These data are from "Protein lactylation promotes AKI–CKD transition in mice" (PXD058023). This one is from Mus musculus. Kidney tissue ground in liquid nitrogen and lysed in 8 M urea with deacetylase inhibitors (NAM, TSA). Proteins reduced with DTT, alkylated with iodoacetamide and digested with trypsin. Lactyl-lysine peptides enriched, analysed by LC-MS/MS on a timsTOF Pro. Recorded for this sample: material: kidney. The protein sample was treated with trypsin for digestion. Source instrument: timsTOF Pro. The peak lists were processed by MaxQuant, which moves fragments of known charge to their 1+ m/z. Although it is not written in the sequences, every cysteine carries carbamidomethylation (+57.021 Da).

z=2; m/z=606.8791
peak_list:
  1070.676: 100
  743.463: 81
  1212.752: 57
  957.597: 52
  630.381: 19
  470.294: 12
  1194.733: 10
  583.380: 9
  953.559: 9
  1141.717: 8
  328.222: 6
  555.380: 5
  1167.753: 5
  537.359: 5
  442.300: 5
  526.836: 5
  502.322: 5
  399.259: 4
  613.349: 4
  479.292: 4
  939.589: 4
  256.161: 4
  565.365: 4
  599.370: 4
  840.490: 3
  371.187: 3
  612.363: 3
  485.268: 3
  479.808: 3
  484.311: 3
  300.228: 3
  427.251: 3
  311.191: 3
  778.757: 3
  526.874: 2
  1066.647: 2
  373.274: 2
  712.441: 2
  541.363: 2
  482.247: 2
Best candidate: AAIK(+86.04)LQELLK [90%]
Mods: hydroxyisobutyrylation on K4; Chemical formula: C56H101N13O16; Precursor mass error: -4.3 ppm; Cleavages seen: 9 of 9; Protein: Ribosome-binding protein 1 (Rrbp1, Q99PL5); Position in protein: 1561-1570; Protein's organism: Mus musculus; Precursor neutral mass: 1211.744 Da; Residues the ladder does not order: none
Labelled peaks: b3+ 256.161; int IK(+86.04)-CO 300.228; int IK(+86.04) 328.222; int AIK(+86.04) 399.259; a4+ 442.300; b4+ 470.294; y4-H2O+ 484.311; y4+ 502.322; y8-H2O++ 526.836; a5+ 555.380; b5-H2O+ 565.365; b5+ 583.380; y5-H2O+ 612.363; y5-NH3+ 613.349; y5+ 630.381; y6+ 743.463; b7+ 840.490; y7-H2O+ 939.589; b8+ 953.559; y7+ 957.597; b9+ 1066.647; y8+ 1070.676; y9+ 1141.717; precursor+ 1212.752